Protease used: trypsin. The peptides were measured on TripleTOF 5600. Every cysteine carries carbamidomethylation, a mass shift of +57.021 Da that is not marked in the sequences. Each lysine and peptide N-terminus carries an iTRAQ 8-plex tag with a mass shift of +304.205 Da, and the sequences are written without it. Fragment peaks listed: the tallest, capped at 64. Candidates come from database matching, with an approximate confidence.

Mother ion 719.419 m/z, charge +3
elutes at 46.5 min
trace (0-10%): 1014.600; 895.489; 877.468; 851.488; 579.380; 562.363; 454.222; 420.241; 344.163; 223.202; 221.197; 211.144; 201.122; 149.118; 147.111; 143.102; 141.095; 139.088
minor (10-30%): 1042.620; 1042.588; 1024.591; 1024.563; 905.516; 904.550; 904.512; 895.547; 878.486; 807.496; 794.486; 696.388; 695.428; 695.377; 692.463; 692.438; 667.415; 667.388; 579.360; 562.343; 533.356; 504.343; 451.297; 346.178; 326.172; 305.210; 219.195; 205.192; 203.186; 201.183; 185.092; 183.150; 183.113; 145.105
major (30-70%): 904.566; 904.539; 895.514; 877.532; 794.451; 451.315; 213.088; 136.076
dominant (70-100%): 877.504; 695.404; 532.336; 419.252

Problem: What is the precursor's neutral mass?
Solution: The calculation (m/z − 1.00728) × 3 returns 2155.235 Da.

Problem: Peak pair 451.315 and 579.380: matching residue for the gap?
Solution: The residue mass of glutamine (Q) is 128.059, which matches the gap of 128.065.

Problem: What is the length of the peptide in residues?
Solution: The peptide has 13 residues.

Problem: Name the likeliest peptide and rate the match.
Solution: NLYVTFPIPDLQK
Match confidence: 99%

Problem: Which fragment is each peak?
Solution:
532.336: b2
419.252: b1
877.504: b5-H2O
695.404: b3
451.315: y1
136.076: imm(Y)
213.088: PD internal
904.539: y5
895.514: b5
504.343: a2
794.486: b4
183.150: PI-CO internal
1042.588: b6
878.486: b5-NH3
692.463: y3
326.172: IPD internal
562.343: y2-NH3
305.210: cleaved tag
667.415: a3
185.092: PD-CO internal
1024.591: b6-H2O
807.496: y4
346.178: TFP internal
183.113: VT-H2O internal
579.380: y2
201.122: VT internal
211.144: PI internal
1014.600: a6

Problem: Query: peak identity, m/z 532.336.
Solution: The peak at m/z 532.336 belongs to b2, i.e. the first 2 residues (NL), charge 1+.

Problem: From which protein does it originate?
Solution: Insulin degrading enzyme (IDE, A0ABI7XGX2), residues 512 to 524.